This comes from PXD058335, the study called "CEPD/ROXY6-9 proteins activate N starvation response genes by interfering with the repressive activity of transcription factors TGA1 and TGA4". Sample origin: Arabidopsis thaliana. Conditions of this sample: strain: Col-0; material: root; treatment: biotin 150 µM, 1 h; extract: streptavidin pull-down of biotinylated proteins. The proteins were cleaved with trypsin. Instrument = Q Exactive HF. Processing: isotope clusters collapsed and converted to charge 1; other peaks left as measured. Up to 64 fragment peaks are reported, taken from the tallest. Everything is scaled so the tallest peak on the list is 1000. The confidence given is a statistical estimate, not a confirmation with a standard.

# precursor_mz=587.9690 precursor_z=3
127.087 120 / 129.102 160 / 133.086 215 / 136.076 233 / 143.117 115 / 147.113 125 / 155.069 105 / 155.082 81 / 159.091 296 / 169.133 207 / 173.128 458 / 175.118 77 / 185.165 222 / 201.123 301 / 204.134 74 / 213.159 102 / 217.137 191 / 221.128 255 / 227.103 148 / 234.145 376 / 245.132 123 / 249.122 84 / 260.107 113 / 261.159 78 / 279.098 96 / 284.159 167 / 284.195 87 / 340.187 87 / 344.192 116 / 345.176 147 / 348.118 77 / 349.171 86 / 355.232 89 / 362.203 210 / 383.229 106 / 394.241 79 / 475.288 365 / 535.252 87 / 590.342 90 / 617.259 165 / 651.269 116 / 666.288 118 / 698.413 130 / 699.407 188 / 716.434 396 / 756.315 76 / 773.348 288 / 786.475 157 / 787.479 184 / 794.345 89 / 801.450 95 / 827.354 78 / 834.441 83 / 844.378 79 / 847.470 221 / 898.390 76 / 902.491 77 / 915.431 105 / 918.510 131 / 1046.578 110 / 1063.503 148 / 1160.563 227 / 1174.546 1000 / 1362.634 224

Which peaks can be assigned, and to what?
129.102: y1-H2O
147.113: y1
217.137: a2
234.145: y2
245.132: b2
260.107: internal MQ
344.192: y3-H2O
345.176: y3-NH3
355.232: internal QLL
362.203: y3
475.288: y4
617.259: b5
698.413: y6-H2O
699.407: y6-NH3
716.434: y6
756.315: b7-NH3
773.348: b7
827.354: b8-NH3
844.378: b8
847.470: y7
898.390: b9-NH3
915.431: b9
918.510: y8
1046.578: y10
1174.546: b11

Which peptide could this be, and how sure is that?
LMEENVGAAMQLLQSK - 0.99